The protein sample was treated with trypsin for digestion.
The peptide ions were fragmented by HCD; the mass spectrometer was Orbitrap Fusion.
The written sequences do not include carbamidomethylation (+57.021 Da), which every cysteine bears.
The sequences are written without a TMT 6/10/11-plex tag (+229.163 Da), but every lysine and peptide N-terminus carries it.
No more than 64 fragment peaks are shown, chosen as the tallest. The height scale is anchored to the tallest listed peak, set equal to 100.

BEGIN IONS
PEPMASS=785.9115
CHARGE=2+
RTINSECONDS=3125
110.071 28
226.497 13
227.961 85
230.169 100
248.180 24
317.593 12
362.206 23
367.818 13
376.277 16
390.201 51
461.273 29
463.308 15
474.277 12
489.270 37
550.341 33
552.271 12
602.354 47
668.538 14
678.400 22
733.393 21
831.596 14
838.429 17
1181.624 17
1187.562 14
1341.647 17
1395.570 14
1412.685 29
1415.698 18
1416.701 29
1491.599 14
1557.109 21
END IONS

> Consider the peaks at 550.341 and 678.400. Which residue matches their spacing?
Gap: 128.059 | Match: glutamine (Q) | Residue mass: 128.059

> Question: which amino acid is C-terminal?
That is lysine (K).

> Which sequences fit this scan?
CVLMCQSSK, almost certain

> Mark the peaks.
tag ion: 230.17
a1: 362.21
y1: 376.28
b1: 390.20
a2: 461.27
y2: 463.31
b2: 489.27
y3: 550.34
b3: 602.35
y4: 678.40
b4: 733.39
y5: 838.43
y8: 1181.62

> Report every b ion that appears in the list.
b1, b2, b3 and b4.